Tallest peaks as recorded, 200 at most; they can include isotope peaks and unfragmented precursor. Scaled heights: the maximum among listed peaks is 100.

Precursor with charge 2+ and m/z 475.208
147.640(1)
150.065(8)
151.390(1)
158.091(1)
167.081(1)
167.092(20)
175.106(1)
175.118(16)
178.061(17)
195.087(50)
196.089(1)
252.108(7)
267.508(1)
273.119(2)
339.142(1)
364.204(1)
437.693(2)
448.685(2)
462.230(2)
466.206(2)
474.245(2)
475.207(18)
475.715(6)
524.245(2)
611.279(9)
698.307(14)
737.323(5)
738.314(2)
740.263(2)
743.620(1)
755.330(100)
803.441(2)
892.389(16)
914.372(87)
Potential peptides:
1. GHGSSSFDR (0.99)
Modifications: none; Molecular formula: C38H56N14O15; Calculated mass: 948.4050 Da; Share of listed intensity explained: 66%; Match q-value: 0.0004; Peptide ends: one end was not made by the enzyme; Order not shown by the fragments: S6-D8
Peak identities: 158.091 -> y1-NH3+, 167.092 -> a2+, 175.118 -> y1+, 195.087 -> b2+, 196.089 -> b2+ iso1, 252.108 -> b3+, 273.119 -> y2-NH3+, 339.142 -> b4+, 437.693 -> y8-H2O++, 466.206 -> precursor-H2O++, 475.207 -> precursor++, 524.245 -> y4+, 611.279 -> y5+, 698.307 -> y6+, 737.323 -> y7-H2O+, 755.330 -> y7+, 892.389 -> y8+

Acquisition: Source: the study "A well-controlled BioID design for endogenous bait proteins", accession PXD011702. Organism of origin: Homo sapiens. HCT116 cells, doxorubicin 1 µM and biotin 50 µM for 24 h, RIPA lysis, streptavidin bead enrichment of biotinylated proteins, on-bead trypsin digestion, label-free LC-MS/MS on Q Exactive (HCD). Proteins were digested with trypsin. The instrument was Q Exactive. The software merged each recognised isotope cluster into one peak at charge 1.